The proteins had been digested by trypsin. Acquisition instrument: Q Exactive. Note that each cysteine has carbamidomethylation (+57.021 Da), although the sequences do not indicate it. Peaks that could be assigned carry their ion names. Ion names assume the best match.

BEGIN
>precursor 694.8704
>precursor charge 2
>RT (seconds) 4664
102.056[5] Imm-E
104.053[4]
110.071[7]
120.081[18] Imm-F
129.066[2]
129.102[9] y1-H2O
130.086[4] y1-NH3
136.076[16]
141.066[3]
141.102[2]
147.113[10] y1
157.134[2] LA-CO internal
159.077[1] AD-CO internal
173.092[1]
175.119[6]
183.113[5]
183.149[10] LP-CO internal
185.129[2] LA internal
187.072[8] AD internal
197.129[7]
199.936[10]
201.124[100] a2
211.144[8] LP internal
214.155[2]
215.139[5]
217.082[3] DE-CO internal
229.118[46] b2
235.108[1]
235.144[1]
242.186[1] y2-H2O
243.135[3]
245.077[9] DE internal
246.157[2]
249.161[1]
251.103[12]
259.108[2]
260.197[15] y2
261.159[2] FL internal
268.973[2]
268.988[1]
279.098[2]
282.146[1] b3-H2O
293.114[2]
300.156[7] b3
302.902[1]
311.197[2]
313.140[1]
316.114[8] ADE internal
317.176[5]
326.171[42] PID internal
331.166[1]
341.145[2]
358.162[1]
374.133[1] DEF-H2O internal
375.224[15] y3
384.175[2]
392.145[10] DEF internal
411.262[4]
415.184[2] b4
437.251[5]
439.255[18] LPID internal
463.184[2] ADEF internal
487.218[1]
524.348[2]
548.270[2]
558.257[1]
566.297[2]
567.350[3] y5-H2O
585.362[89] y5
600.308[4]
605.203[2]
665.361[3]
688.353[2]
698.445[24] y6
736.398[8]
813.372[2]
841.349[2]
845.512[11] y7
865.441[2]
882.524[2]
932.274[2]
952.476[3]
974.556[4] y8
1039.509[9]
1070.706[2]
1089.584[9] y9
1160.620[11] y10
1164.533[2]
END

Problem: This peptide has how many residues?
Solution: Number of residues: 12.

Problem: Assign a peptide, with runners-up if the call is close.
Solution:
1) DLADEFLPIDLK [almost certain]
Apparently also in the isolation window: DYYESLAAMSSEAVEYVR, 3+, precursor 694.98. Ions: 175.119 -> y1, 279.098 -> b2, 437.251 -> y3, 566.297 -> y4, 665.361 -> y5, 736.398 -> y6, 865.441 -> y7, 952.476 -> y8, 1039.509 -> y9